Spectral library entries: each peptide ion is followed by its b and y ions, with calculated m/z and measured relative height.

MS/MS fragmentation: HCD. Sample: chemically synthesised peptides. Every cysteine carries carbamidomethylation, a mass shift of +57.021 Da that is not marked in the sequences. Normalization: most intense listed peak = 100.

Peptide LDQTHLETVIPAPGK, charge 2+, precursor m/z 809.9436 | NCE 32
1) 147.113,7.5 y1
2) 204.134,11.5 y2
3) 229.118,1.1 b2
4) 301.187,100.0 y3
5) 357.177,2.6 b3
6) 372.224,6.8 y4
7) 458.225,1.3 b4
8) 469.277,39.3 y5
9) 469.733,1.1 b8²⁺
10) 519.267,0.8 b9²⁺
11) 575.809,0.6 b10²⁺
12) 581.335,5.0 y11²⁺
13) 582.361,6.0 y6
14) 595.283,10.7 b5
15) 624.335,0.3 b11²⁺
16) 631.859,2.2 y12²⁺
17) 695.888,1.9 y13²⁺
18) 708.367,13.4 b6
19) 753.402,1.9 y14²⁺
20) 782.477,2.7 y8
21) 837.410,11.1 b7
22) 911.520,6.1 y9
23) 938.458,11.8 b8
24) 1024.604,5.3 y10
25) 1037.526,18.6 b9
26) 1150.610,22.1 b10
27) 1161.663,3.5 y11
28) 1247.663,1.4 b11
29) 1262.710,1.2 y12
30) 1318.700,7.3 b12
31) 1472.774,0.2 b14

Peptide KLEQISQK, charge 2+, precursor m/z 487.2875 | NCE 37
1) 147.113,100.0 y1
2) 242.186,32.0 b2
3) 275.171,30.3 y2
4) 362.203,45.8 y3
5) 475.287,20.2 y4
6) 499.287,10.7 b4
7) 603.346,18.0 y5
8) 732.389,39.8 y6
9) 845.473,22.1 y7

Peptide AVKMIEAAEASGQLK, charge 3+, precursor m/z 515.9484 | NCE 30
1) 147.113,27.9 y1
2) 171.113,13.1 b2
3) 260.197,17.6 y2
4) 266.658,10.4 y5²⁺
5) 299.208,3.2 b3
6) 302.177,4.9 y6²⁺
7) 336.691,5.1 b6²⁺
8) 372.210,8.5 b7²⁺
9) 388.255,2.7 y3
10) 407.728,5.8 b8²⁺
11) 430.248,7.7 b4
12) 445.277,36.9 y4
13) 472.250,4.7 b9²⁺
14) 532.309,85.6 y5
15) 543.332,12.7 b5
16) 603.346,100.0 y6
17) 672.375,24.6 b6
18) 732.389,53.9 y7
19) 743.412,42.3 b7
20) 803.426,13.9 y8
21) 814.449,23.1 b8
22) 874.463,7.0 y9
23) 943.492,6.6 b9

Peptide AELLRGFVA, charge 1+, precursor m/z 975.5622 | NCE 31
1) 201.087,20.5 b2
2) 314.171,48.3 b3
3) 427.255,9.5 b4
4) 549.314,16.1 y5
5) 583.356,80.8 b5
6) 775.482,100.0 y7
7) 886.515,40.6 b8
8) 904.525,77.0 y8

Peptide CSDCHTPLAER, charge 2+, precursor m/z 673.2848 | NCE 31
1) 175.119,27.0 y1
2) 304.162,6.0 y2
3) 363.097,6.7 b3
4) 375.199,5.5 y3
5) 492.240,19.9 y8²⁺
6) 523.128,5.6 b4
7) 549.753,6.3 y9²⁺
8) 585.336,100.0 y5
9) 593.269,5.5 y10²⁺
10) 660.186,12.4 b5
11) 686.383,47.5 y6
12) 761.234,26.5 b6
13) 823.442,29.2 y7
14) 983.473,14.9 y8

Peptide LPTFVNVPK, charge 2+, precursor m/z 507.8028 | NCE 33
1) 147.113,3.9 y1
2) 211.144,10.5 b2
3) 244.166,37.4 y2
4) 312.192,2.3 b3
5) 343.234,3.8 y3
6) 352.211,1.8 y6²⁺
7) 402.734,1.1 y7²⁺
8) 451.261,100.0 y8²⁺
9) 457.277,7.4 y4
10) 459.260,0.6 b4
11) 556.345,14.9 y5
12) 558.329,0.7 b5
13) 672.372,2.5 b6
14) 703.414,33.5 y6
15) 771.440,2.4 b7
16) 804.461,46.3 y7
17) 901.514,15.8 y8

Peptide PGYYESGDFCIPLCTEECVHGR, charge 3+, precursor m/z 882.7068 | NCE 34
1) 155.081,27.2 b2
2) 175.119,27.7 y1
3) 232.140,20.8 y2
4) 318.145,29.8 b3
5) 369.199,14.9 y3
6) 481.208,8.8 b4
7) 574.235,10.6 y9²⁺
8) 610.251,20.0 b5
9) 628.298,21.5 y5
10) 679.303,28.8 y11²⁺
11) 697.283,9.8 b6
12) 757.341,18.9 y6
13) 869.331,39.8 b8
14) 886.384,27.7 y7
15) 987.431,39.7 y8
16) 1147.462,40.6 y9
17) 1176.430,13.3 b10
18) 1260.546,13.4 y10
19) 1357.599,100.0 y11

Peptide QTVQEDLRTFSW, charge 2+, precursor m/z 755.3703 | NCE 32
1) 205.097,37.4 y1
2) 230.114,34.7 b2
3) 292.129,48.0 y2
4) 329.182,19.2 b3
5) 457.241,2.2 b4
6) 536.275,1.3 b9²⁺
7) 586.283,2.0 b5
8) 591.283,1.6 y9²⁺
9) 640.817,1.4 y10²⁺
10) 653.325,13.3 b11²⁺
11) 696.346,27.9 y5
12) 809.430,96.5 y6
13) 924.457,60.2 y7
14) 970.495,6.0 b8
15) 1053.500,84.9 y8
16) 1071.543,3.6 b9
17) 1181.559,100.0 y9
18) 1218.611,7.3 b10
19) 1280.627,81.8 y10
20) 1305.643,5.9 b11
21) 1381.675,13.5 y11

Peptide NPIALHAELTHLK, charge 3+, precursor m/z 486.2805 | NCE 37
1) 147.113,47.5 y1
2) 199.132,2.0 y3²⁺
3) 212.103,6.3 b2
4) 249.655,3.1 y4²⁺
5) 260.197,41.9 y2
6) 325.187,9.7 b3
7) 397.256,28.3 y3
8) 406.237,7.0 y7²⁺
9) 474.767,100.0 y8²⁺
10) 498.303,33.1 y4
11) 531.309,35.4 y9²⁺
12) 566.827,35.4 y10²⁺
13) 611.388,33.3 y5
14) 623.369,22.8 y11²⁺
15) 671.896,2.3 y12²⁺
16) 740.430,49.9 y6
17) 811.467,87.3 y7
18) 948.526,24.9 y8
19) 1061.610,7.1 y9